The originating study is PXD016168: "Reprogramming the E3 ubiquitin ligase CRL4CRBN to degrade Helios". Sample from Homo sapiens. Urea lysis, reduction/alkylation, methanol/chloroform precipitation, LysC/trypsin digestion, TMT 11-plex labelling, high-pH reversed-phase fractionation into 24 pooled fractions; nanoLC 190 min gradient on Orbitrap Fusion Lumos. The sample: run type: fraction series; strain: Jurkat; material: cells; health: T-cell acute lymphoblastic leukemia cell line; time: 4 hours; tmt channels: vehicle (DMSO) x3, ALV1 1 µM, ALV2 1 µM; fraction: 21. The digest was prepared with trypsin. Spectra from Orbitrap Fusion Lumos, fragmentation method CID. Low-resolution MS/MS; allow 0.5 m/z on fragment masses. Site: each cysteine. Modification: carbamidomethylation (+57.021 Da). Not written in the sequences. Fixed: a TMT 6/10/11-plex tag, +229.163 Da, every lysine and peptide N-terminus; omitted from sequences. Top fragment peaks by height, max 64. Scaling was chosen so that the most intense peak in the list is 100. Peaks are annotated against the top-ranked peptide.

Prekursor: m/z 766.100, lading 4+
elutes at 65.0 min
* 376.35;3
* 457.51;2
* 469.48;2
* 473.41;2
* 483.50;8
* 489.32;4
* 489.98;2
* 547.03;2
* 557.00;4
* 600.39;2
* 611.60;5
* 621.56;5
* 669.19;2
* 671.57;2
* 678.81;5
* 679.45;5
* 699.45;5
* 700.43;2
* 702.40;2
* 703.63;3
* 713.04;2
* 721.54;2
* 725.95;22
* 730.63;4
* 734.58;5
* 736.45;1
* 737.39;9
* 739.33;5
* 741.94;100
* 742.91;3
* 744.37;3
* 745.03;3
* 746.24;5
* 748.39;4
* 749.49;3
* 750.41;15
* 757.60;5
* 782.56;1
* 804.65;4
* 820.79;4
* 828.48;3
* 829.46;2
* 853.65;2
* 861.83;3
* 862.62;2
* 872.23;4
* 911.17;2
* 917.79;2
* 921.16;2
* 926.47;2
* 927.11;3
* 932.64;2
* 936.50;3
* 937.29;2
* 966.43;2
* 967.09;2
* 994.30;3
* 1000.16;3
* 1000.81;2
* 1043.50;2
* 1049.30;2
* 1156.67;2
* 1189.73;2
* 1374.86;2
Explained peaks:
376.35: y1
489.32: y4²⁺
853.65: y10²⁺
911.17: y11²⁺
699.45: b5
828.48: b6
678.81: b10²⁺
744.37: b11²⁺
804.65: y10-H3PO4²⁺
1000.16: y13-H3PO4²⁺
936.50: b15-H3PO4²⁺
741.94: parent-H3PO4⁴⁺
700.43: b5 13C
829.46: b6 13C
Assignment: EGPGEEHFEDMAS(ph)DEDM(ox)KPK
Probability: 95%
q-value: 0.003
From protein: AT-rich interactive domain-containing protein 3A (ARID3A, Q99856)
Protein's organism: Homo sapiens
Precursor neutral mass: 3060.371 Da